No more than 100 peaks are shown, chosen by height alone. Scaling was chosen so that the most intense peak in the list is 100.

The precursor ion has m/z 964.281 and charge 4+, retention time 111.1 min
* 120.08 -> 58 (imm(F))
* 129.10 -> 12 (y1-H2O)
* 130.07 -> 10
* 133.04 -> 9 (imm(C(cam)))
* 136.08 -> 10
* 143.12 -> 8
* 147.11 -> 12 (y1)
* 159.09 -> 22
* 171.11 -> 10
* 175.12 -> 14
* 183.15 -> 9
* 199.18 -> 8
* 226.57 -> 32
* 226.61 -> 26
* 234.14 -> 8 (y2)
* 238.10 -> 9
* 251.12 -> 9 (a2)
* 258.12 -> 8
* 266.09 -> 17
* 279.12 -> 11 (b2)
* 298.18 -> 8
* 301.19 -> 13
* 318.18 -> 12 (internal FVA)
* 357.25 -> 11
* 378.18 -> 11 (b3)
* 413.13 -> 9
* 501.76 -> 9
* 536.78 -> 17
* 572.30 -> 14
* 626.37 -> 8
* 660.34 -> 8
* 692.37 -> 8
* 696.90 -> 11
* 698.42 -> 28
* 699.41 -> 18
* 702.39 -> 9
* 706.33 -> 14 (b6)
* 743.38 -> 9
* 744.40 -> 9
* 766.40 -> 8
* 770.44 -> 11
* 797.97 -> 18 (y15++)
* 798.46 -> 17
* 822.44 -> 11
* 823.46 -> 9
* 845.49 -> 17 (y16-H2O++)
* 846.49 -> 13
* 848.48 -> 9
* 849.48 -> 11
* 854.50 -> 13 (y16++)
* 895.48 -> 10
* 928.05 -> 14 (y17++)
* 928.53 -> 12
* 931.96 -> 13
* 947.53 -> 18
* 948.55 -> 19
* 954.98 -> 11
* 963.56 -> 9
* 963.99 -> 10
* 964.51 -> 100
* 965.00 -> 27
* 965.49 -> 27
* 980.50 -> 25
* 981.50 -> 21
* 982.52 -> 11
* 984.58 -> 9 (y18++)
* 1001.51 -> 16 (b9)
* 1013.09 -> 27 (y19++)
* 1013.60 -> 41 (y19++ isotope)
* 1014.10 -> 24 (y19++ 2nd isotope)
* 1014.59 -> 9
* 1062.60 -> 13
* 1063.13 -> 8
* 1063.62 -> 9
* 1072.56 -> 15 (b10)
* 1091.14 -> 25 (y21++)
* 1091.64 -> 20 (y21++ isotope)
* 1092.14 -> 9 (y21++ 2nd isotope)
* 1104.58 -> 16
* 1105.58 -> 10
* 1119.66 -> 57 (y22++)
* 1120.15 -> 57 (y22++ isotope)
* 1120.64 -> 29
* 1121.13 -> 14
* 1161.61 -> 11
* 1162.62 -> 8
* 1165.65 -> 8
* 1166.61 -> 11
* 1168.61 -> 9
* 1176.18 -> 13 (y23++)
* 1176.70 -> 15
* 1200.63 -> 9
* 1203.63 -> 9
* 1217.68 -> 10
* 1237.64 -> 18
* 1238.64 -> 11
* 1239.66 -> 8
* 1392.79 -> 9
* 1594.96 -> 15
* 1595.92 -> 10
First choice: MFVAQEPVVAASC[+57.0215]LIGGVGLFLPAVVRPILDSLEASK (probable, 90%)
PTMs: carbamidomethylation on C13
Calculated mass: 3853.0886 Da
Share of listed intensity explained: 34%
Order not shown by the fragments: M1-F2, A4-E6, P7-V9, A11-L14, G17-V18, P23-A35

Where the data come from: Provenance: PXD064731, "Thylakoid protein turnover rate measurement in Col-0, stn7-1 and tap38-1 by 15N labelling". Origin (species): Arabidopsis thaliana. Sample conditions: strain: Col-0; genotype: wild type; treatment: 15N metabolic labelling. Protease used: trypsin. Acquisition: HCD on Orbitrap Exploris 240.